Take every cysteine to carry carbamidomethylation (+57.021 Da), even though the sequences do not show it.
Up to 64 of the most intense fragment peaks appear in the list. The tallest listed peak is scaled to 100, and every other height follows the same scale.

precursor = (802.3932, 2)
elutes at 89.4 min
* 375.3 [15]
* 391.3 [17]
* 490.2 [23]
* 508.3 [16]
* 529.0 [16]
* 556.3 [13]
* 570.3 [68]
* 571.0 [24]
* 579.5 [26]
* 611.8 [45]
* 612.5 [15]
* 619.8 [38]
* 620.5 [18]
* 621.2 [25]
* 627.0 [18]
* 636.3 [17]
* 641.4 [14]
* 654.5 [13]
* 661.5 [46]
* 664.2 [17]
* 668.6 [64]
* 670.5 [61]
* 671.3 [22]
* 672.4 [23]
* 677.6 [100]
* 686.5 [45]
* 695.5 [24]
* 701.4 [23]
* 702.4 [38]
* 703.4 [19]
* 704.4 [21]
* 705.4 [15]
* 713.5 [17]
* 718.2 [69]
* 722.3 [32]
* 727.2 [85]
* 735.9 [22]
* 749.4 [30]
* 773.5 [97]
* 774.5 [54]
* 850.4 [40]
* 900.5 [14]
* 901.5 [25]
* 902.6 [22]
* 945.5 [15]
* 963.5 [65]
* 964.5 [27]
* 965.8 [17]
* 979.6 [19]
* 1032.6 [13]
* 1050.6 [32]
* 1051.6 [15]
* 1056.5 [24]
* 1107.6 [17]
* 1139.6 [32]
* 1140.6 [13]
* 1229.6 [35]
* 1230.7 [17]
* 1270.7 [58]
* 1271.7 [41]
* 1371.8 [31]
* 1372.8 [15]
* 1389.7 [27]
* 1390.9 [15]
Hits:
- TICPHIQLSGYTVD	very high
Mods: only the fixed ones
Molecular formula: C70H110N18O23S
Precursor error: +0.4 ppm
Intensity explained: 32%
Backbone bonds with an ion: 10 of 13
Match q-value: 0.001
Neutral mass: 1602.772 Da
Stretches of unproven order: T1-I2, P4-I6
Peak assignments:
b8: 963.5
b11: 1270.7
b12 2+ or y12-H2O 2+: 686.5
b11 isotope: 1271.7
b7: 850.4
y11: 1229.6
b6: 722.3
b9: 1050.6
b12: 1371.8
b8 isotope: 964.5
y12: 1389.7
y12 2+: 695.5
b13 2+: 735.9
b6-H2O: 704.4
y11 isotope: 1230.7
b10: 1107.6
y12 isotope: 1390.9
b9 isotope: 1051.6
b12 isotope: 1372.8
b3: 375.3
b8-H2O: 945.5
y6: 641.4
b9-H2O: 1032.6

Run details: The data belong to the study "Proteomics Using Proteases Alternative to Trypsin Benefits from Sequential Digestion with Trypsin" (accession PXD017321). The origin of the sample is Schizosaccharomyces pombe OY26. Mass spectrometer LTQ Orbitrap Elite, fragmentation CID. Fragment tolerance: 0.5 m/z.